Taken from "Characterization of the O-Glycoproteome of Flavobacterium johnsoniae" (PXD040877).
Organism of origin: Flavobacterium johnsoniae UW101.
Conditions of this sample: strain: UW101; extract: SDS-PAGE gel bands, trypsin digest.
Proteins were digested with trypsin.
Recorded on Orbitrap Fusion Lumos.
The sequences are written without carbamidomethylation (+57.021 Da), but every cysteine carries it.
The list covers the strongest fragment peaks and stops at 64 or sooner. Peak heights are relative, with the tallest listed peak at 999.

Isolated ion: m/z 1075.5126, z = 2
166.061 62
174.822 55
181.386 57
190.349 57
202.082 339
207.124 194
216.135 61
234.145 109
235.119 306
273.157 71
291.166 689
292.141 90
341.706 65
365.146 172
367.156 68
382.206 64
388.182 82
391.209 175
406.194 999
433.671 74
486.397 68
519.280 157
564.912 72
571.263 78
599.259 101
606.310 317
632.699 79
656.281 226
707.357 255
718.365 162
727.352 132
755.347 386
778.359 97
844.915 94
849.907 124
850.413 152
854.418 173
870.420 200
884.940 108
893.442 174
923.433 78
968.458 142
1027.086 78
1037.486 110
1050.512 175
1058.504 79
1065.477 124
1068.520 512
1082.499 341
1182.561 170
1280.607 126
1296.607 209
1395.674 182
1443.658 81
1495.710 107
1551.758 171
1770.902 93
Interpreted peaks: {"202.082": "b2", "207.124": "int PH-CO", "216.135": "y2-H2O", "234.145": "y2", "235.119": "int PH", "273.157": "y3-H2O", "291.166": "y3", "292.141": "int PHG", "365.146": "b3", "388.182": "y4-H2O", "391.209": "int PHGV", "406.194": "y4", "519.280": "y5", "571.263": "a5", "599.259": "b5", "606.310": "y6", "656.281": "b6", "707.357": "y7", "727.352": "a7", "755.347": "b7", "844.915": "y16++", "854.418": "b8", "870.420": "y8", "893.442": "y17++", "968.458": "b9", "1050.512": "y10-H2O", "1065.477": "b10-NH3", "1068.520": "y10", "1082.499": "b10", "1182.561": "y11", "1280.607": "b12", "1296.607": "y12", "1395.674": "y13", "1443.658": "b13", "1551.758": "y15"}
First choice: SNYPHGVVNNPTYTSLN(+0.98)GSK
P(correct): 99%
Chemical formula: C93H140N26O33; Calculated monoisotopic mass: 2149.0076 Da; Matched intensity: 80%; Backbone bonds with an ion: 16 of 19; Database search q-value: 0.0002; From protein: Endonuclease I (Fjoh_4721, A5FAP8); Observed mass: 2149.011 Da; Order taken from the database: S1-N2, P11-T12, S19-K20